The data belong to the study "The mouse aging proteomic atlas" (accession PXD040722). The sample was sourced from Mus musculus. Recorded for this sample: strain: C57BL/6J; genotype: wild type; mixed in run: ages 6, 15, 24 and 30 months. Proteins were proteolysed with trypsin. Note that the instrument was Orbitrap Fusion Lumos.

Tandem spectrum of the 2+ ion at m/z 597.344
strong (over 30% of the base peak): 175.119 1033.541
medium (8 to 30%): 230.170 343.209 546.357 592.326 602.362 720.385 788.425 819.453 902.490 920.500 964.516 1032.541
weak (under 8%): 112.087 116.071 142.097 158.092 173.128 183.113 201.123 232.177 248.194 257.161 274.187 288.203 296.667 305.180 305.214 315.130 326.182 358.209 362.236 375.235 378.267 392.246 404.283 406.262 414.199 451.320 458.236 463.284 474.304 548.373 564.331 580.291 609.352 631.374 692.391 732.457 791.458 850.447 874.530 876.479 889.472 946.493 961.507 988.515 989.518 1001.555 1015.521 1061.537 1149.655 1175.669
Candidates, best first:
* (+304.21)-TGEQVTVR | very high
Formula: C44[13C]7H89N13[15N]2O17
Monoisotopic mass: 1192.6736 Da
Intensity explained: 42%
Cleavages seen: 7 of 7
Protein match: Complement factor H-related protein C (Cfhr4, Q0KHD3)
Residues whose order the peaks leave open: none
Peak assignments:
175.119 y1
720.385 b4
602.362 y5
592.326 b3
819.453 b5
920.500 b6
902.490 b6-H2O
788.425 y7
406.262 b1
463.284 b2
305.214 intact tag
358.209 y3-NH3
158.092 y1-NH3
257.161 y2-NH3
375.235 y3
274.187 y2
474.304 y4
1001.555 b7-H2O
692.391 a4
791.458 a5
564.331 a3
315.130 GEQ internal
112.087 Imm-R-NH3
378.267 a1
414.199 GEQV internal